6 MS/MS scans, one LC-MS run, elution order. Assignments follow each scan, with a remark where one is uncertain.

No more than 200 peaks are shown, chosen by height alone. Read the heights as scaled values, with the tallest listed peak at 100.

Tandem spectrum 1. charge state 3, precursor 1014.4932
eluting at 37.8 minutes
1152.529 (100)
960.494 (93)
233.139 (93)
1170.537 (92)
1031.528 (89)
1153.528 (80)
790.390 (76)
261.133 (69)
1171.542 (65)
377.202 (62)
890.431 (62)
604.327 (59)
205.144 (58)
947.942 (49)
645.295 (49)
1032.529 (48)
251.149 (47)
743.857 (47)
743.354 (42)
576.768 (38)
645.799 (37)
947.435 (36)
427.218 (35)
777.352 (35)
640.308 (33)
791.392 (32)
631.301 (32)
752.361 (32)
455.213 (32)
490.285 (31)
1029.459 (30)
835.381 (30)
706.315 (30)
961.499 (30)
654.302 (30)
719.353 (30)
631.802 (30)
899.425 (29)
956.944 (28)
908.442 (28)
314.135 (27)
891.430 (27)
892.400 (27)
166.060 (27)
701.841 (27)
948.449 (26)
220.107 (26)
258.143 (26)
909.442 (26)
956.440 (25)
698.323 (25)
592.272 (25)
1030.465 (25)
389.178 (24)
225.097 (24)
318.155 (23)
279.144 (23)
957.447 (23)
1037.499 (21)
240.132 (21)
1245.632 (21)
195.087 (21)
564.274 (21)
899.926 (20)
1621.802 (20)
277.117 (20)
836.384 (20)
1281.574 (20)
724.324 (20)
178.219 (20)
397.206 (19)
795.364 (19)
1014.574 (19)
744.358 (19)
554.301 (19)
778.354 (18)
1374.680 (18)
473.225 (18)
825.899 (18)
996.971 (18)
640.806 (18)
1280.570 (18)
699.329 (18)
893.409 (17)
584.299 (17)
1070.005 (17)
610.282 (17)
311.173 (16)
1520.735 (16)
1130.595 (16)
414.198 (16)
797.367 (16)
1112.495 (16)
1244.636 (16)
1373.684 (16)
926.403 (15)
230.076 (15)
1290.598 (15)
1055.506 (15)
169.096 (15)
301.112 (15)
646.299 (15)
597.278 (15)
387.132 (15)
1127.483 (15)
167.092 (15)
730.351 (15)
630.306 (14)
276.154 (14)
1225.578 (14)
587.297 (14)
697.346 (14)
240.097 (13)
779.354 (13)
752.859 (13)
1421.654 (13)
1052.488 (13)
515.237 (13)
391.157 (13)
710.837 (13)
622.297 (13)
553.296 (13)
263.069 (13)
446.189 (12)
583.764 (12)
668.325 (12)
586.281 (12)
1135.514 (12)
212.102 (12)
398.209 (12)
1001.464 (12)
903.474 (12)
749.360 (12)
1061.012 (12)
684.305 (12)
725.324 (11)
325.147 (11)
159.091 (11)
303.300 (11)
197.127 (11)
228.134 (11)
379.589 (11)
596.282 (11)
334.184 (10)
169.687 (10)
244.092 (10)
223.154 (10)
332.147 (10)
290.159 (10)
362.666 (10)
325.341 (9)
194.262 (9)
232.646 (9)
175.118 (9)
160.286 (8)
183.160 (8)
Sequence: [Acetyl]-VHGHHNAIFDHLTFENVAGIADNLTEK
Estimated confidence: 85%
PTMs: acetylation on the N-terminus | Formula: C135H201N39O42 | Precursor neutral mass: 3040.458 Da
Peak labels: 167.092 -> internal HG-CO | 195.087 -> internal HG | 228.134 -> internal NL | 230.076 -> internal DN | 244.092 -> internal EN | 251.149 -> a2+ | 258.143 -> y2-H2O+ | 261.133 -> b2-H2O+ | 276.154 -> y2+ | 277.117 -> internal FE | 279.144 -> b2+ | 301.112 -> internal ADN | 318.155 -> b3-H2O+ | 332.147 -> internal HGH | 362.666 -> b6++ | 377.202 -> y3+ | 389.178 -> b7-H2O++ | 391.157 -> internal FEN | 414.198 -> internal ENVA | 446.189 -> internal GHHN | 455.213 -> b4-H2O+ | 473.225 -> b4+ | 490.285 -> y4+ | 576.768 -> b10-H2O++ | 587.297 -> y5-NH3+ | 592.272 -> b5-H2O+ | 604.327 -> y5+ | 610.282 -> b5+ | 645.295 -> b11-H2O++ | 645.799 -> b11-H2O++ iso1 | 646.299 -> b11-H2O++ iso2 | 654.302 -> b11++ | 701.841 -> b12-H2O++ | 706.315 -> b6-H2O+ | 710.837 -> b12++ | 719.353 -> y6+ | 724.324 -> b6+ | 725.324 -> b6+ iso1 | 752.361 -> b13-H2O++ | 752.859 -> b13-H2O++ iso1 | 777.352 -> b7-H2O+ | 778.354 -> b7-H2O+ iso1 | 779.354 -> b7-H2O+ iso2 | 790.390 -> y7+ | 791.392 -> y7+ iso1 | 795.364 -> b7+ | 825.899 -> b14-H2O++ | 890.431 -> b8-H2O+ | 891.430 -> b8-H2O+ iso1 | 899.425 -> b15++ | 899.926 -> b15++ iso1 | 903.474 -> y8+ | 908.442 -> b8+ | 909.442 -> b8+ iso1 | 947.435 -> b16-H2O++ | 947.942 -> b16-H2O++ iso1 | 948.449 -> b16-H2O++ iso2 | 956.440 -> b16++ | 956.944 -> b16++ iso1 | 957.447 -> b16++ iso2 | 960.494 -> y9+ | 961.499 -> y9+ iso1 | 996.971 -> b17-H2O++ | 1031.528 -> y10+ | 1032.529 -> y10+ iso1 | 1037.499 -> b9-H2O+ | 1055.506 -> b9+ | 1070.005 -> b19++ | 1130.595 -> y11+ | 1152.529 -> b10-H2O+ | 1153.528 -> b10-H2O+ iso1 | 1170.537 -> b10+ | 1171.542 -> b10+ iso1 | 1244.636 -> y12+ | 1245.632 -> y12+ iso1 | 1373.684 -> y13+ | 1374.680 -> y13+ iso1 | 1621.802 -> y15+

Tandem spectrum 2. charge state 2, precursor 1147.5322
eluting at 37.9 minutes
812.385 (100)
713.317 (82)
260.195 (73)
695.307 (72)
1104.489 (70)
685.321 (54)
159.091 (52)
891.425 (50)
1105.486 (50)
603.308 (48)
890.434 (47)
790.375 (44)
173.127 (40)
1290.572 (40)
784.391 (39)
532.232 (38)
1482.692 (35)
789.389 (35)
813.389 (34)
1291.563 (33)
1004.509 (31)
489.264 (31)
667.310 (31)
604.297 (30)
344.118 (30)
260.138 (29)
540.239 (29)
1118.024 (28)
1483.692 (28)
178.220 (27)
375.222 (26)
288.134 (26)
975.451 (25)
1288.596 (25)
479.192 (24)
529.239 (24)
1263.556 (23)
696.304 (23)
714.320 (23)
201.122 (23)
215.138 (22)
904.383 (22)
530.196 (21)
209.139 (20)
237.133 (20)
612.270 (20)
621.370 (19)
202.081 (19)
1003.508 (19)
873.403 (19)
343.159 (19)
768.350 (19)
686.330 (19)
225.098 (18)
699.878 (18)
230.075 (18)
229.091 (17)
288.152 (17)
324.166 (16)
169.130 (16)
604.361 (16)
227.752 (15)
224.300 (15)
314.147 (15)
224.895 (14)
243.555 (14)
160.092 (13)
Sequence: SLSNSSHVYEWITWN[Deamidated]NDLK
Estimated confidence: 45%
Runners-up: SLSNSSHVYEWITWNN[Deamidated]DLK (prob. 5%)
Positional isomers that this scan does not fully resolve.
Precursor neutral mass: 2293.050 Da
Peak labels for the first candidate: 159.091 -> Imm-W | 160.092 -> Imm-W iso1 | 173.127 -> a2+ | 201.122 -> b2+ | 202.081 -> internal SN | 209.139 -> internal HV-CO | 215.138 -> internal IT | 225.098 -> internal SH | 230.075 -> internal N[Deamidated]N | 237.133 -> internal HV | 260.138 -> internal TW-CO | 260.195 -> y2+ | 288.134 -> internal TW | 288.152 -> b3+ | 324.166 -> internal SHV | 343.159 -> internal NDL | 375.222 -> y3+ | 479.192 -> internal YEW | 489.264 -> y4+ | 529.239 -> internal HVYE | 604.297 -> y5+ | 685.321 -> a7+ | 686.330 -> a7+ iso1 | 695.307 -> b7-H2O+ | 696.304 -> b7-H2O+ iso1 | 713.317 -> b7+ | 714.320 -> b7+ iso1 | 784.391 -> a8+ | 790.375 -> y6+ | 812.385 -> b8+ | 813.389 -> b8+ iso1 | 873.403 -> y7-H2O+ | 891.425 -> y7+ | 975.451 -> b9+ | 1004.509 -> y8+ | 1104.489 -> b10+ | 1105.486 -> b10+ iso1 | 1290.572 -> b11+ | 1482.692 -> y11+ | 1483.692 -> y11+ iso1

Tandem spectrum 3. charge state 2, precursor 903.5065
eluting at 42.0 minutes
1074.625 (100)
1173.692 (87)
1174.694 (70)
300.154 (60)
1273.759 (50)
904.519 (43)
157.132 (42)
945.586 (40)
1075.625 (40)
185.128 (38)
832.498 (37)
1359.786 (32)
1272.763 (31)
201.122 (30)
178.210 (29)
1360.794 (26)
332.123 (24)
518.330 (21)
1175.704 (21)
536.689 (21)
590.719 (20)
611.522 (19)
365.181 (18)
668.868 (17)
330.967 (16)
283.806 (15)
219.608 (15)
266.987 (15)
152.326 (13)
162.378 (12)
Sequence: ALDFSVVELASR[Dimethyl]PVFK
Estimated confidence: 45%
Runners-up: ALDFSVVELASRPVFK[Dimethyl] (prob. 15%)
Positional isomers that this scan does not fully resolve.
Precursor neutral mass: 1804.998 Da
Peak labels for the first candidate: 157.132 -> a2+ | 185.128 -> b2+ | 300.154 -> b3+ | 832.498 -> y7+ | 945.586 -> y8+ | 1074.625 -> y9+ | 1075.625 -> y9+ iso1 | 1173.692 -> y10+ | 1174.694 -> y10+ iso1 | 1175.704 -> y10+ iso2 | 1272.763 -> y11+ | 1359.786 -> y12+ | 1360.794 -> y12+ iso1

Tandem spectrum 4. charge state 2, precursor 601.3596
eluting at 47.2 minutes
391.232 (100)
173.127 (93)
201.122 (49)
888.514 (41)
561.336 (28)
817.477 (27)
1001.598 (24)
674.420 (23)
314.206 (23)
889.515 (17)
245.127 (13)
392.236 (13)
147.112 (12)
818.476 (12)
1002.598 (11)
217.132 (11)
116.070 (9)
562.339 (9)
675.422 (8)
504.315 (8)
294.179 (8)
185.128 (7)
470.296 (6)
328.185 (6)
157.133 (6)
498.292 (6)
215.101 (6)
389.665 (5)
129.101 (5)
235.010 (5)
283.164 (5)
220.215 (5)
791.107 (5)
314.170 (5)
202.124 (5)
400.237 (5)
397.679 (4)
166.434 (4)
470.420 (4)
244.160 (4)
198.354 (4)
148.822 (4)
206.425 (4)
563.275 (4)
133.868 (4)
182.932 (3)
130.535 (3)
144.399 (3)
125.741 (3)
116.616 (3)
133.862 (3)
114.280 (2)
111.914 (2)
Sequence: SLLAE[Methyl]LGLPFK
Estimated confidence: 90%
PTMs: methylation on E5 | Formula: C58H96N12O15 | Precursor neutral mass: 1200.705 Da
Peak labels: 129.101 -> y1-H2O+ | 147.112 -> y1+ | 157.133 -> internal LA-CO | 173.127 -> a2+ | 185.128 -> internal LA | 201.122 -> b2+ | 202.124 -> b2+ iso1 | 215.101 -> internal AE[Methyl] | 217.132 -> internal PF-CO | 245.127 -> internal PF | 294.179 -> y2+ | 314.170 -> internal E[Methyl]LG | 314.206 -> b3+ | 328.185 -> internal LAE[Methyl] | 391.232 -> y3+ | 392.236 -> y3+ iso1 | 400.237 -> y7-H2O++ | 504.315 -> y4+ | 561.336 -> y5+ | 562.339 -> y5+ iso1 | 674.420 -> y6+ | 675.422 -> y6+ iso1 | 817.477 -> y7+ | 818.476 -> y7+ iso1 | 888.514 -> y8+ | 889.515 -> y8+ iso1 | 1001.598 -> y9+ | 1002.598 -> y9+ iso1

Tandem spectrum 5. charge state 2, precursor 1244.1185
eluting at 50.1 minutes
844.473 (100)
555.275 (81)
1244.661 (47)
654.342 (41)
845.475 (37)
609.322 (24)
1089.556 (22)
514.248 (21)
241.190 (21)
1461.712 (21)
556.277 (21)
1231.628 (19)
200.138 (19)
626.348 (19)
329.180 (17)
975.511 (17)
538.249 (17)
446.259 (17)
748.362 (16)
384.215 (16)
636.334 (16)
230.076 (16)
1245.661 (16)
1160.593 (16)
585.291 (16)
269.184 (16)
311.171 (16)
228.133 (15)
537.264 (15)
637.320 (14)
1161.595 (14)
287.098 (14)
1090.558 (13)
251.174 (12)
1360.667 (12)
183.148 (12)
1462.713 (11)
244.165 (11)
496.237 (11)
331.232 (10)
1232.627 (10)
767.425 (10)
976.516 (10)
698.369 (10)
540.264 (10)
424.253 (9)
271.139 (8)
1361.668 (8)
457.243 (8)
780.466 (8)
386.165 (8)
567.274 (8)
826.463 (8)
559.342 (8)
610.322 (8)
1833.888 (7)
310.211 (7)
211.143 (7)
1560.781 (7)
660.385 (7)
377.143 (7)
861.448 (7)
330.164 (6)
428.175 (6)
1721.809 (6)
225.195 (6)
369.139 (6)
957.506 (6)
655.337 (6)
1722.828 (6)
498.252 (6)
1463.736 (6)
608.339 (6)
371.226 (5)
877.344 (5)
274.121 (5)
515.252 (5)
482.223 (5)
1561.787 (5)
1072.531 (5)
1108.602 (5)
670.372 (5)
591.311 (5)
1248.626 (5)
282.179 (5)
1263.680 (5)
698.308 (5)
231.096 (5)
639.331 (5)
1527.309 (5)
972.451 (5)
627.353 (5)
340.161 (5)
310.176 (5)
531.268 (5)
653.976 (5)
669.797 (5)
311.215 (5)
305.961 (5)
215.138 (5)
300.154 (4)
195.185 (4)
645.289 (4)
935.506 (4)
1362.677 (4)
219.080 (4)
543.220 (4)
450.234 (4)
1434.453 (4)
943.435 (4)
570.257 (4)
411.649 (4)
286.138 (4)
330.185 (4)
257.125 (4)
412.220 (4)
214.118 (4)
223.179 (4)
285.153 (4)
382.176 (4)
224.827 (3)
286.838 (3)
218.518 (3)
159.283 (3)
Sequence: [Acetyl]-LIDNGVLC[Carbamidomethyl]VTEAANMPSTLDAIK
Estimated confidence: 85%
PTMs: acetylation on the N-terminus and carbamidomethylation on C8 | Formula: C106H179N27O37S2 | Precursor neutral mass: 2486.222 Da
Peak labels: 215.138 -> internal TL | 230.076 -> internal DN | 231.096 -> internal TE | 241.190 -> a2+ | 251.174 -> b2-H2O+ | 269.184 -> b2+ | 271.139 -> internal NGV | 274.121 -> internal LC[Carbamidomethyl] | 286.138 -> internal PST | 287.098 -> internal DNG | 300.154 -> internal LDA | 330.164 -> internal VTE | 331.232 -> y3+ | 386.165 -> internal DNGV | 446.259 -> y4+ | 498.252 -> b4+ | 514.248 -> internal PSTLD | 515.252 -> internal PSTLD iso1 | 537.264 -> b5-H2O+ | 538.249 -> b5-NH3+ | 555.275 -> b5+ | 556.277 -> b5+ iso1 | 559.342 -> y5+ | 626.348 -> a6+ | 627.353 -> a6+ iso1 | 636.334 -> b6-H2O+ | 637.320 -> b6-NH3+ | 654.342 -> b6+ | 660.385 -> y6+ | 767.425 -> b7+ | 826.463 -> y8-H2O+ | 844.473 -> y8+ | 845.475 -> y8+ iso1 | 957.506 -> y9-H2O+ | 975.511 -> y9+ | 976.516 -> y9+ iso1 | 1072.531 -> y10-NH3+ | 1089.556 -> y10+ | 1090.558 -> y10+ iso1 | 1160.593 -> y11+ | 1161.595 -> y11+ iso1 | 1231.628 -> y12+ | 1232.627 -> y12+ iso1 | 1360.667 -> y13+ | 1361.668 -> y13+ iso1 | 1362.677 -> y13+ iso2 | 1461.712 -> y14+ | 1462.713 -> y14+ iso1 | 1560.781 -> y15+ | 1561.787 -> y15+ iso1 | 1833.888 -> y17+

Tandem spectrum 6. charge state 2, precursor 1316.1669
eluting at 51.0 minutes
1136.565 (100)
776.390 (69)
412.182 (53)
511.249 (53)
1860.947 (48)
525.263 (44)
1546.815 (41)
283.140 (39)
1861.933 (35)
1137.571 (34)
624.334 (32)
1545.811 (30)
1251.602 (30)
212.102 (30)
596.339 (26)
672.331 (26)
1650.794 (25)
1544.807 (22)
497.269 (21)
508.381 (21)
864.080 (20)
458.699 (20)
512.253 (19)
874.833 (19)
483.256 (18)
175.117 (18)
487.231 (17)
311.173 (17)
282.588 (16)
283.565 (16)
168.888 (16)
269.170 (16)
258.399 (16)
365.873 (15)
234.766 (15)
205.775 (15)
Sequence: VPNAEIFPISALQN[Deamidated]FNVPEVFER
Estimated confidence: 90%
PTMs: deamidation on N14 | Formula: C122H183N29O36 | Precursor neutral mass: 2630.319 Da
Peak labels: 175.117 -> y1+ | 212.102 -> internal PN | 283.140 -> internal PNA | 311.173 -> b3+ | 412.182 -> internal PNAE | 483.256 -> a5+ | 511.249 -> b5+ | 512.253 -> b5+ iso1 | 525.263 -> internal PNAEI | 596.339 -> a6+ | 624.334 -> b6+ | 672.331 -> internal PNAEIF | 776.390 -> y6+ | 1136.565 -> y9+ | 1137.571 -> y9+ iso1 | 1251.602 -> y10+ | 1650.794 -> y14+ | 1860.947 -> y16+

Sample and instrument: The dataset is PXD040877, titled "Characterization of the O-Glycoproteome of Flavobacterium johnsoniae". Taxon: Flavobacterium johnsoniae UW101. Sample details: strain: UW101; material: soluble fraction; extract: SDS-PAGE gel bands, trypsin digest. The proteins underwent trypsin digestion. The measurements were made on Orbitrap Fusion Lumos.